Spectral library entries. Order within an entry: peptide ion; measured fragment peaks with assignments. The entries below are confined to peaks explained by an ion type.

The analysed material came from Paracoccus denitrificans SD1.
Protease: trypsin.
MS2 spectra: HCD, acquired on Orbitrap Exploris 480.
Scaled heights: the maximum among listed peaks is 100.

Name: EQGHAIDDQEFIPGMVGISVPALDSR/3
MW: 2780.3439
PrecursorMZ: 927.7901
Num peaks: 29
262.151 37 y2
286.121 33 internal-PGM
385.190 26 internal-PGMV
442.211 20 internal-PGMVG
523.229 9 b5
555.294 13 internal-PGMVGI
562.235 26 b10(2+)
635.769 15 b11(2+)
636.306 15 b6
658.352 81 y6
699.873 40 y14(2+)
757.419 33 y7
844.451 67 y8
848.354 9 b8-18
866.369 8 b8
957.534 24 y9
976.416 7 b9-18
994.424 12 b9
1014.558 99 y10
1105.443 12 b10-18
1113.623 34 y11
1123.461 35 b10
1242.545 8 a11
1252.511 12 b11-18
1270.532 59 b11
1301.685 10 y13
1365.607 17 b12-18
1383.619 96 b12
1398.742 100 y14
Conf.: very high

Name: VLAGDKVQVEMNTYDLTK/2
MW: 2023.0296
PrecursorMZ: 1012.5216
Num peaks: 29
147.113 30 y1
185.165 59 a2
213.160 61 b2
248.160 73 y2
361.244 60 y3
372.188 29 internal-AGDK
456.244 36 b5
476.270 48 y4
584.341 43 b6
639.334 29 y5
665.398 30 b7-18
683.409 100 b7
740.381 22 y6
784.901 29 y13(2+)
811.466 45 b8
854.425 31 y7
870.923 23 y15(2+)
906.444 48 y16(2+)
906.951 62 y16(2+) M+1
910.538 41 b9
962.981 20 y17(2+)
985.465 38 y8
1003.524 42 parent-18(2+)
1004.018 79 parent-18(2+) M+1
1114.508 75 y9
1213.577 57 y10
1324.619 39 y11-17
1341.635 91 y11
1440.704 78 y12
Conf.: very high